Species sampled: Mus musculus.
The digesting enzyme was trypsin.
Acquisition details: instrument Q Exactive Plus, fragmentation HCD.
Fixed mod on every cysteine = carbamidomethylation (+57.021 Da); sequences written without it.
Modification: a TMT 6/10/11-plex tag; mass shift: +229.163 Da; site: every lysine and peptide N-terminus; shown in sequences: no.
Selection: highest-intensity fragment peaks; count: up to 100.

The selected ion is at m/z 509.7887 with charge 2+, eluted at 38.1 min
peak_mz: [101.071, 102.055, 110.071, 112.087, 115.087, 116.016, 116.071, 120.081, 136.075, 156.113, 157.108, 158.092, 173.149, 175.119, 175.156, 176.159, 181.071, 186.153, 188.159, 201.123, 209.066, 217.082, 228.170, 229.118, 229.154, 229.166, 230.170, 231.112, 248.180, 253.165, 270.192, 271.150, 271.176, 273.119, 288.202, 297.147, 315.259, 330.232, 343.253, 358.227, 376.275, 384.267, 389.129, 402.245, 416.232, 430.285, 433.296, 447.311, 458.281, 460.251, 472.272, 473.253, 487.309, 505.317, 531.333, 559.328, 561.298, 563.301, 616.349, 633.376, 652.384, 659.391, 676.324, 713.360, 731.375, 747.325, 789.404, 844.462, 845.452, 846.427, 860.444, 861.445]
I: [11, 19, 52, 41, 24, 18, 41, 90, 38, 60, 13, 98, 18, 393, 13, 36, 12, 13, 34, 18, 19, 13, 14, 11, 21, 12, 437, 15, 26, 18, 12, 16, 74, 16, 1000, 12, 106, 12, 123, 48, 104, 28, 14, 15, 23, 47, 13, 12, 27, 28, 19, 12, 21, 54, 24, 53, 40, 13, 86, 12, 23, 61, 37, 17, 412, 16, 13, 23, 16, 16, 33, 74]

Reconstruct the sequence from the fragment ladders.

With m/z 509.7887 and charge 2+, the precursor has a neutral mass of 1017.563 Da.

y-ion series, C-terminus onward, starting at 19.018 (water plus a proton):
y1 175.119: +156.101 = R
y2 288.202: +113.083 = L/I
y4 460.251: +172.049 = possibly D + G
y6 676.324: +216.073 = possibly D + T, or E + S
Beyond the last y ion, up to the whole peptide (MH+): 342.25 = L/I with the terminal +229.16

b ladder, starting at 1.007 for a proton, read from the N-terminus:
b1 343.253: +342.246 = L/I with the terminal +229.16
b2 430.285: +87.032 = S
b3 559.328: +129.043 = E
b4 616.349: +57.021 = G
b5 731.375: +115.026 = D
b6 844.462: +113.087 = L/I
From the last b ion to the whole peptide (MH+ - H2O): 156.10 = R

The peptide ISEGDLR is the match, with a theoretical mass of 1017.566 Da. The ladders do not distinguish L from I.

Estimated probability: 98%
Peak identities: 102.06 (immonium E) | 112.09 (immonium R-NH3) | 157.11 (y1-H2O) | 158.09 (y1-NH3) | 175.12 (y1) | 201.12 (internal DL-CO) | 217.08 (internal SE) | 229.12 (internal DL) | 230.17 (tag ion) | 270.19 (y2-H2O) | 271.18 (y2-NH3) | 288.20 (y2) | 315.26 (a1) | 343.25 (b1) | 389.13 (internal SEGD) | 430.29 (b2) | 460.25 (y4) | 531.33 (a3) | 559.33 (b3) | 616.35 (b4) | 676.32 (y6) | 713.36 (b5-H2O) | 731.38 (b5) | 844.46 (b6)